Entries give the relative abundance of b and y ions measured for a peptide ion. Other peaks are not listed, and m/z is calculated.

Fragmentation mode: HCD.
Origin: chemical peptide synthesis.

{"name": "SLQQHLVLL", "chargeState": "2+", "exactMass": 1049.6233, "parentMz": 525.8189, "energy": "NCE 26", "peak_list": [[132.102, 21, "y1"], [201.123, 11, "b2"], [245.186, 54, "y2"], [329.182, 2, "b3"], [354.195, 8, "b6²⁺"], [403.730, 13, "b7²⁺"], [425.761, 4, "y7²⁺"], [460.272, 7, "b8²⁺"], [594.299, 7, "b5"], [594.397, 2, "y5"], [707.383, 30, "b6"], [722.456, 3, "y6"], [806.452, 100, "b7"], [850.515, 13, "y7"], [919.536, 32, "b8"]]}

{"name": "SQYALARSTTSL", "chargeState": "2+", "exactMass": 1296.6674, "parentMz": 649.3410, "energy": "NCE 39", "peak_list": [[132.102, 10, "y1"], [216.098, 100, "b2"], [219.134, 15, "y2"], [320.182, 2, "y3"], [379.161, 17, "b3"], [450.198, 4, "b4"], [664.362, 7, "y6"], [735.400, 25, "y7"], [790.421, 2, "b7"], [848.484, 23, "y8"], [919.521, 31, "y9"], [978.500, 1, "b9"], [1082.584, 39, "y10"]]}

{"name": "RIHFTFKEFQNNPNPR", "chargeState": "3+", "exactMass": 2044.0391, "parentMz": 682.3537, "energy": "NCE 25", "peak_list": [[483.267, 100, "y4"], [530.290, 50, "b8²⁺"], [711.353, 100, "y6"], [781.897, 50, "b12²⁺"]]}

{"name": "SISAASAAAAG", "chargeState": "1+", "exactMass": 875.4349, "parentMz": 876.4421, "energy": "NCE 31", "peak_list": [[201.123, 42, "b2"], [288.155, 19, "b3"], [359.193, 27, "b4"], [360.188, 17, "y5"], [430.230, 53, "b5"], [517.262, 41, "b6"], [588.299, 56, "b7"], [659.336, 100, "b8"], [730.373, 51, "b9"]]}

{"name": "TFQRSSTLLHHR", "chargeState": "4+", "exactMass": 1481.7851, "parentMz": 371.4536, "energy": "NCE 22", "peak_list": [[175.119, 5, "y1"], [225.122, 7, "y3²⁺"], [249.123, 4, "b2"], [281.664, 4, "y4²⁺"], [312.178, 8, "y2"], [338.206, 1, "y5²⁺"], [369.544, 4, "y9³⁺"], [388.730, 1, "y6²⁺"], [412.230, 100, "y10³⁺"], [432.246, 1, "y7²⁺"], [449.237, 15, "y3"], [461.253, 87, "y11³⁺"], [475.762, 2, "y8²⁺"], [562.321, 5, "y4"], [707.347, 2, "b6"]]}